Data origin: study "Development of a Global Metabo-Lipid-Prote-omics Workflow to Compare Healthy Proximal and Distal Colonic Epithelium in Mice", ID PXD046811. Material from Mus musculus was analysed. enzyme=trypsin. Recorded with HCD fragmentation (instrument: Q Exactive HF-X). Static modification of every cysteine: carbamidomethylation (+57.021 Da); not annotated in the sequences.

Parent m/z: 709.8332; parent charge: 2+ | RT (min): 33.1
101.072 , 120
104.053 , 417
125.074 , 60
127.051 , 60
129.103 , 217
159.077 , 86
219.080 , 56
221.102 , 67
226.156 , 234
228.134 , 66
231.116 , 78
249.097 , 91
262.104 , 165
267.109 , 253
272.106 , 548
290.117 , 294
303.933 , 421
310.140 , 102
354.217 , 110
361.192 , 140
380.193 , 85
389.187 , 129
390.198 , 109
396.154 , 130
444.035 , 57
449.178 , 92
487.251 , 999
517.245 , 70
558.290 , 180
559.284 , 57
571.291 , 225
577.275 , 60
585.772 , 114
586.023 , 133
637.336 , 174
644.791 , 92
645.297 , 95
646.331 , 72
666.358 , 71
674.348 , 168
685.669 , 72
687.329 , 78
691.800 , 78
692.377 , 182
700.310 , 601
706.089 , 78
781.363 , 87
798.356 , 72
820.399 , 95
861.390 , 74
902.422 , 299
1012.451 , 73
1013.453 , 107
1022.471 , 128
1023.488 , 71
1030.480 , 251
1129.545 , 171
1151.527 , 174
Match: ASMVQSQEAPKQD - 0.99
Modifications: none
Elemental formula: C57H95N17O23S
Monoisotopic mass: 1417.6507 Da
Mass error: +0.8 ppm
Bond coverage: 9 of 12
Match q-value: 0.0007
From protein: Ribosome-binding protein 1 (Rrbp1, Q99PL5)
Species: Mus musculus
Neutral mass: 1417.652 Da
Cleavage: one end was not made by the enzyme
Order taken from the database: A1-S2, S6-Q7, Q12-D13
Fragment matches: 101.072 immonium Q | 104.053 immonium M | 159.077 b2 | 219.080 int(SM) | 226.156 int(PK) | 228.134 int(VQ) | 231.116 int(MV) | 262.104 y2 | 272.106 b3-H2O | 290.117 b3 | 354.217 int(PKQ) | 361.192 a4 | 389.187 b4 | 390.198 y3 | 487.251 y4 | 517.245 b5 | 558.290 y5 | 687.329 y6 | 902.422 y8 | 1012.451 b10-NH3 | 1013.453 y9-NH3 | 1030.480 y9 | 1129.545 y10